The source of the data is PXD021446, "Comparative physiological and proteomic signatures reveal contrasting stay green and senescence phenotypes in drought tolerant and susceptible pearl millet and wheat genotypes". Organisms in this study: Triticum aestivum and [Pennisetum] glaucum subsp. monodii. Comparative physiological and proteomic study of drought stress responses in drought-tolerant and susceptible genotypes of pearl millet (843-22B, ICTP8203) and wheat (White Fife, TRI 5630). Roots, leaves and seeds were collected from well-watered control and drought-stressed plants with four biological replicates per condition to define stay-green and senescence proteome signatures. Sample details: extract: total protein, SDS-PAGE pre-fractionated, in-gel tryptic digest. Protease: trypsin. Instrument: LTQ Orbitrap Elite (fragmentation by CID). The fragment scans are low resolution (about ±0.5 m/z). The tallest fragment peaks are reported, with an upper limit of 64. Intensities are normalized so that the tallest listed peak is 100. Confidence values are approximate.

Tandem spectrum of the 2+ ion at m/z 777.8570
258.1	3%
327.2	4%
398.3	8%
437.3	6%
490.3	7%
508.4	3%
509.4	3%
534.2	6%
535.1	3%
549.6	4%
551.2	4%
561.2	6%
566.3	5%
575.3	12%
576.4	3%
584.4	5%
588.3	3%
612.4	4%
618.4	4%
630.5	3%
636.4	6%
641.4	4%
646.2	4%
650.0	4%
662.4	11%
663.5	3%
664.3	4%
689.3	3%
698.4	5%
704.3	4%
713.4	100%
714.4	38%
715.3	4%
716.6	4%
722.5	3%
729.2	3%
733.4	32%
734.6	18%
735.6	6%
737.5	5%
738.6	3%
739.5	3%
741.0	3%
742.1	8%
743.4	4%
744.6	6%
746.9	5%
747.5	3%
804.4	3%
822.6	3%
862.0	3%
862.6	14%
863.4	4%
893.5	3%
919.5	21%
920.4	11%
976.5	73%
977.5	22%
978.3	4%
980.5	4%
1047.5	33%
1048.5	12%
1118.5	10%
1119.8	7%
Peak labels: 258.1 [y2-H2O]; 437.3 [b4]; 490.3 [b5-H2O]; 561.2 [b6-H2O]; 575.3 [y5]; 576.4 [y5+i]; 618.4 [b7-H2O]; 636.4 [b7]; 662.4 [y6]; 663.5 [y6+i]; 733.4 [y7]; 804.4 [b9-H2O]; 862.6 [y8]; 893.5 [b10]; 919.5 [y9]; 920.4 [y9+i]; 976.5 [y10]; 977.5 [y10+i]; 980.5 [b11]; 1047.5 [y11]; 1048.5 [y11+i]; 1118.5 [y12]
Best hit: YSADAAGGEASGELTR
Probability correct: 99%
Error: +2.4 ppm; Bonds covered: 8 of 15; Precursor neutral mass: 1553.699 Da; Order taken from the database: Y1-D4, G12-R16